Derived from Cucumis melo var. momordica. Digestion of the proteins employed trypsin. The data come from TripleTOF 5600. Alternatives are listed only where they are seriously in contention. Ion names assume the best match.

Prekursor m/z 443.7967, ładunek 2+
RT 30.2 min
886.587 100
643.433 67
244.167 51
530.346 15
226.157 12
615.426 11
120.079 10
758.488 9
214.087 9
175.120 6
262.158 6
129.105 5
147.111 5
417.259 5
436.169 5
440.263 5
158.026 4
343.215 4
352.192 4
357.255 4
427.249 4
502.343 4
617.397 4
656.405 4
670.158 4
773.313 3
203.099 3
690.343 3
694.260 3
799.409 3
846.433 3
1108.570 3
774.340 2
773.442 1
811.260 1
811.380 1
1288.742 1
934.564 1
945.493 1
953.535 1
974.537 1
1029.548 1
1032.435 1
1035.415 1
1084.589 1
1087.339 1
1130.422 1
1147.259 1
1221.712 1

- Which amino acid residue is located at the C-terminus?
  Lysine (K)

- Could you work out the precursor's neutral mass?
  From (m/z − 1.00728) × 2 we get 885.579 Da.

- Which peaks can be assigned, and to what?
  147.111 y1+; 244.167 y2+; 357.255 y3+; 617.397 y5+; 417.259 b3+; 530.346 b4+; 643.433 b5+; 226.157 y2-H2O+; 886.587 prec+; 120.079 imm. F

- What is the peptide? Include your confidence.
  RLFILPK
Confidence: high, 99%
Not ruled out: -

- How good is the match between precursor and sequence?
  -1.3 ppm, based on a calculated m/z of 443.7973.